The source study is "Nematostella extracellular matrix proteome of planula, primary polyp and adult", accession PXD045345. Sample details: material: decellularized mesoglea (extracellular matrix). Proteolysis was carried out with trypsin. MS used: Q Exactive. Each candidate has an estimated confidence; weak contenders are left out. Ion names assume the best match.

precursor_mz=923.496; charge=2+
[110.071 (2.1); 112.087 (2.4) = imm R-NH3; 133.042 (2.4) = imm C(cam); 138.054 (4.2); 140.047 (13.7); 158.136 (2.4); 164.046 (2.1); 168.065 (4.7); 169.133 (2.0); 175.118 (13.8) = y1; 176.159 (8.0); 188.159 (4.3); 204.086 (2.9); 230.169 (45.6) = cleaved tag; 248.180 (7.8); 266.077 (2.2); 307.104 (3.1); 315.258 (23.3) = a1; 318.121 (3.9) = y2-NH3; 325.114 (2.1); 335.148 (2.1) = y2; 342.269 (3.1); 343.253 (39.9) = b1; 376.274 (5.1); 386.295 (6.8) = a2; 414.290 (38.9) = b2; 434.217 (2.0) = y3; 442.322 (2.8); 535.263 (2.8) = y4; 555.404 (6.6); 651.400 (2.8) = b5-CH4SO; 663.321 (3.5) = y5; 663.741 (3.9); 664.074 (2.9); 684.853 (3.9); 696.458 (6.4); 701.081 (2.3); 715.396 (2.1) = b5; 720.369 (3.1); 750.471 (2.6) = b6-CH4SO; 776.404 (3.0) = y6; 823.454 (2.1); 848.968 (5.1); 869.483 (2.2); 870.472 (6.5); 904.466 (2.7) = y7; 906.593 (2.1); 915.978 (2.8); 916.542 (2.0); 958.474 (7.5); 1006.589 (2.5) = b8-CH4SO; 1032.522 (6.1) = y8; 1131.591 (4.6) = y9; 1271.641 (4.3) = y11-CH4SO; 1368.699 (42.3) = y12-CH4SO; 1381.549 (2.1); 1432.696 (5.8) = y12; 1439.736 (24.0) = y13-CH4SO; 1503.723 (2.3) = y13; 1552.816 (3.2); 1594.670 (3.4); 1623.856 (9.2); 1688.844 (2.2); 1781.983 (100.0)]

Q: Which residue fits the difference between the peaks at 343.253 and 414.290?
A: A residue mass of 71.037, that of alanine (A), matches the observed gap of 71.037.

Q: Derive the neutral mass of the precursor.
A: That works out to 1844.977 Da: (m/z − 1.00728) × 2.

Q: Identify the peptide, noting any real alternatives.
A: (tmt)-IAPGM(ox)VQQIQTVC(cam)R (almost certain)

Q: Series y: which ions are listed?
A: y1, y2, y3, y4, y5, y6, y7, y8, y9, y12 and y13.

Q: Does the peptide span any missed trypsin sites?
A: Count: 0.